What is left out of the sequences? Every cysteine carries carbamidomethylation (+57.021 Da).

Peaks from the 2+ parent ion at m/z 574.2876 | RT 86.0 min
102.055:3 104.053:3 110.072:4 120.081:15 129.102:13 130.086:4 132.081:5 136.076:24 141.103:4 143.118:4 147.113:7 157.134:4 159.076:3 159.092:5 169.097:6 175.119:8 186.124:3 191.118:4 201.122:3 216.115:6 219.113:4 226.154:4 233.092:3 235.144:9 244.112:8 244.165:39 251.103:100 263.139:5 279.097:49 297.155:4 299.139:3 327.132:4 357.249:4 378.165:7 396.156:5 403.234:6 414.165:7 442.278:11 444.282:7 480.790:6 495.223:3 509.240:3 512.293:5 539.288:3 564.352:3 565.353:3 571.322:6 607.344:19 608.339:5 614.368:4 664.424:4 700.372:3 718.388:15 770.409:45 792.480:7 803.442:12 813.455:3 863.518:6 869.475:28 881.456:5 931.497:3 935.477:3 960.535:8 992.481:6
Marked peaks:
* 129.102 = y1-H2O
* 130.086 = y1-NH3
* 136.076 = imm Y
* 147.113 = y1
* 201.122 = internal SL
* 226.154 = y2-H2O
* 235.144 = internal YV-CO
* 244.165 = y2
* 251.103 = a2
* 263.139 = internal YV
* 279.097 = b2
* 299.139 = internal YY-CO
* 327.132 = internal YY
* 357.249 = y3
* 378.165 = b3
* 396.156 = internal YYS-H2O
* 414.165 = internal YYS
* 444.282 = y4
* 607.344 = y5
* 770.409 = y6
* 869.475 = y7
Assignment: DYVYYSLPK (near certain, 99%)
Chemical formula: C56H78N10O16
Monoisotopic mass: 1146.5597 Da
Explained intensity: 63%
Backbone bonds with an ion: 7 of 8
Stretches of unproven order: D1-Y2

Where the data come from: The enzyme used for digestion was trypsin. The instrument in this experiment was Orbitrap Exploris 480; ions were fragmented by HCD.